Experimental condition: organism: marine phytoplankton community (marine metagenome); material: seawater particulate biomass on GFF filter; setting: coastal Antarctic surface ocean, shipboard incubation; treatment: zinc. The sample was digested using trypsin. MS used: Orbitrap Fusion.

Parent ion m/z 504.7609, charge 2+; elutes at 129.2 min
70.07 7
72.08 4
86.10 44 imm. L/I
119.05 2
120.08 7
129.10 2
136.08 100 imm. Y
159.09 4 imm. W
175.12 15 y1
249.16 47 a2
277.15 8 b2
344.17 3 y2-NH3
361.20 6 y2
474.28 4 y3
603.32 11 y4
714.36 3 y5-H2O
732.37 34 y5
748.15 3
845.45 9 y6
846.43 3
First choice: YIEELWR - high
Theoretical neutral mass: 1007.5076 Da; Mass error: -0.4 ppm; Matched intensity: 91%; Bonds covered: 6 of 6; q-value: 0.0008; Observed mass: 1007.507 Da; Residues the ladder does not order: none